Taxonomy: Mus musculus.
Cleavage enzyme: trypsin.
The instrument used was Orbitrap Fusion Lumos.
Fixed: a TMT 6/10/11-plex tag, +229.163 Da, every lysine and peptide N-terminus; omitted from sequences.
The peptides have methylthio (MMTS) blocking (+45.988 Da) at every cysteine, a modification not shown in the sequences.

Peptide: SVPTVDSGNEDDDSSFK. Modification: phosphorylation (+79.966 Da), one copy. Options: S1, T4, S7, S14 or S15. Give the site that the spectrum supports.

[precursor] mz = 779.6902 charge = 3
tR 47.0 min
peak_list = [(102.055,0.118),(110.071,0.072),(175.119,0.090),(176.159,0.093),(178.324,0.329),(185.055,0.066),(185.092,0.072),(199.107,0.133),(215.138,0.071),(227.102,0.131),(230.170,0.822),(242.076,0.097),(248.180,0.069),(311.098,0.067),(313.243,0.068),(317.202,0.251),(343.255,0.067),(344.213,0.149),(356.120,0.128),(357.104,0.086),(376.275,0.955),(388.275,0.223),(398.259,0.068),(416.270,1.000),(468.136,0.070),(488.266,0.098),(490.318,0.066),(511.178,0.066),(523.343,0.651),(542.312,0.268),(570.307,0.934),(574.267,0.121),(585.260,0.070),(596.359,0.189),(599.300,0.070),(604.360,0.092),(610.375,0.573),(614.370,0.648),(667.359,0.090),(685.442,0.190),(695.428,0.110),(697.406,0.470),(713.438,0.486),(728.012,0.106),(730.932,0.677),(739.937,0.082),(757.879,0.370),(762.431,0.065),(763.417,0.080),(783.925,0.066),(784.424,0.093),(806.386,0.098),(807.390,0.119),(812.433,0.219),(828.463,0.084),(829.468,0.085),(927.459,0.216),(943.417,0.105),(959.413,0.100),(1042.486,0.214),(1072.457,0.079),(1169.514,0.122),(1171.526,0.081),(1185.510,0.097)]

A fit to b4 at 614.370, b5 at 713.438 and b6 at 828.463 is obtained with S7 and not with T4. Modification at S7 explains b2 at 416.270, b4 at 614.370 and b5 at 713.438; modification at S1 does not. The evidence from y4 at 697.406, y5 at 812.433 and y6 at 927.459 fits S7 and not S14. The peptide is SVPTVDS(+79.97)GNEDDDSSFK, with the modification on S7.

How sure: almost certain
Labelled peaks: imm E (102.055), int. PT (199.107), tag ion (230.170), b1 (317.202), y1 (376.275), a2 (388.275), b2-H2O (398.259), b2 (416.270), y2 (523.343), b4-H2O (596.359), y3 (610.375), b4 (614.370), a5 (685.442), b5-H2O (695.428), y4 (697.406), b5 (713.438), y5 (812.433), b6 (828.463), b6 isotope (829.468), y6 (927.459), y7 (1042.486), y8 (1171.526)